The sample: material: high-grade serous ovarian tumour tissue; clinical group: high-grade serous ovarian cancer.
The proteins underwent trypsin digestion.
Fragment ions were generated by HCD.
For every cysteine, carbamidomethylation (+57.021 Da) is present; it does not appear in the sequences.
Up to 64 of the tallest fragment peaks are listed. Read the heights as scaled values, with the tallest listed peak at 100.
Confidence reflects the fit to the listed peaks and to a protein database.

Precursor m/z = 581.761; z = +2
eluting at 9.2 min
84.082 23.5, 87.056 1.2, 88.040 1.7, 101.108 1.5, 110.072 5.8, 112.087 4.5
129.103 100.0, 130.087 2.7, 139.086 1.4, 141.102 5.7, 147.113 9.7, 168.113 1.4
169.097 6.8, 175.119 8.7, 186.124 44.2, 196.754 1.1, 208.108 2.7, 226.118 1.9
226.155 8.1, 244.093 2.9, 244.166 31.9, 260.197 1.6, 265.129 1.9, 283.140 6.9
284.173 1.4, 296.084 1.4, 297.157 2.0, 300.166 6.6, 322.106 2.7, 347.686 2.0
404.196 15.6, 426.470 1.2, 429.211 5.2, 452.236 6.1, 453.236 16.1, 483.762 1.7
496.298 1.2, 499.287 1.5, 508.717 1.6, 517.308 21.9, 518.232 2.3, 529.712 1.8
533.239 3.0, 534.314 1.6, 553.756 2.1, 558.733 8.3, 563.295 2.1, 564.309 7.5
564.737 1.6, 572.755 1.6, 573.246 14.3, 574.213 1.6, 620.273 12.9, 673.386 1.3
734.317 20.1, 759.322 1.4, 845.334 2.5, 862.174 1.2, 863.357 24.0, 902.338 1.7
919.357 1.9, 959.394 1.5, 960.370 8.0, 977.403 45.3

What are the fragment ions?
147.113 -> y1 | 244.166 -> y2 | 404.196 -> y3 | 533.239 -> y4 | 620.273 -> y5 | 734.317 -> y6 | 863.357 -> y7 | 977.403 -> y8 | 186.124 -> b2 | 300.166 -> b3 | 429.211 -> b4 | 759.322 -> b7 | 919.357 -> b8 | 129.103 -> y1-H2O | 130.087 -> y1-NH3 | 226.155 -> y2-H2O | 959.394 -> y8-H2O | 960.370 -> y8-NH3 | 168.113 -> b2-H2O | 169.097 -> b2-NH3 | 283.140 -> b3-NH3 | 902.338 -> b8-NH3 | 572.755 -> parent-H2O++ | 573.246 -> parent-NH3++ | 244.093 -> internal NE | 84.082 -> immonium K-NH3 | 87.056 -> immonium N | 101.108 -> immonium K

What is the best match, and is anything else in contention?
  GKNENSECPK - 99%

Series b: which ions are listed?
b2, b3, b4, b7 and b8.

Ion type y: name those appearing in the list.
y1, y2, y3, y4, y5, y6, y7 and y8.